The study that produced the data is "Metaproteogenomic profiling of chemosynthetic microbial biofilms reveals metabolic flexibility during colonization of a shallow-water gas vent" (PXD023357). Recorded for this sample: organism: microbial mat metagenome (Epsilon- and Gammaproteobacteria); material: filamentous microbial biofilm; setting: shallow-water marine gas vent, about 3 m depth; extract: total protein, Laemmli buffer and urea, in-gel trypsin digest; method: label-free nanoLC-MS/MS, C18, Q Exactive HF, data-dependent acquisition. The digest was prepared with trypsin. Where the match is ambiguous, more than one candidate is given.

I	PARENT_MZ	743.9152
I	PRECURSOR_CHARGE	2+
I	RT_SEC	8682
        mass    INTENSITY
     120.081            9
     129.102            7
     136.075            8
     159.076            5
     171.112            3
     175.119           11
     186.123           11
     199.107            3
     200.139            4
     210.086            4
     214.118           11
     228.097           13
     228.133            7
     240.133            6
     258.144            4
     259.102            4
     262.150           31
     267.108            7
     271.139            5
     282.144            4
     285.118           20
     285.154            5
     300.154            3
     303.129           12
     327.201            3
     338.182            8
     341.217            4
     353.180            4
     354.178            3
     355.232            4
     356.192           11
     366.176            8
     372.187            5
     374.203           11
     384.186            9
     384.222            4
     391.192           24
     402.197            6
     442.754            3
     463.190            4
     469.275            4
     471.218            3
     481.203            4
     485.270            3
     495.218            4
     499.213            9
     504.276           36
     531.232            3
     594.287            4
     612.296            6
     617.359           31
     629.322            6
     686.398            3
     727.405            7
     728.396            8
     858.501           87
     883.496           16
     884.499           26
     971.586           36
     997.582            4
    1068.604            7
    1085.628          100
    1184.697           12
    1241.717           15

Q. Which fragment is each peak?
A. 175.119 [y1], 262.150 [y2], 391.192 [y3], 504.276 [y4], 617.359 [y5], 858.501 [y7], 971.586 [y8], 1085.628 [y9], 1184.697 [y10], 1241.717 [y11], 303.129 [b4], 402.197 [b5], 629.322 [b7], 727.405 [y6-H2O], 728.396 [y6-NH3], 1068.604 [y9-NH3], 228.097 [b3-H2O], 285.118 [b4-H2O], 384.186 [b5-H2O], 499.213 [b6-NH3], 612.296 [b7-NH3], 374.203 [a5], 159.076 [int. TG], 186.123 [int. VN-CO], 200.139 [int. NL-CO], 214.118 [int. VN], 228.133 [int. NL], 240.133 [int. TGV-H2O], 258.144 [int. TGV], 271.139 [int. GVN], 327.201 [int. VNL], 341.217 [int. NLL], 355.232 [int. LLQ], 372.187 [int. TGVN], 384.222 [int. GVNL], 469.275 [int. NLLQ]

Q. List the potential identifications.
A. GSTGVNLLQLLESR (confidence 0.99)

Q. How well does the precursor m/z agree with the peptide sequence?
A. The error is +0.5 ppm relative to the theoretical m/z of 743.9148.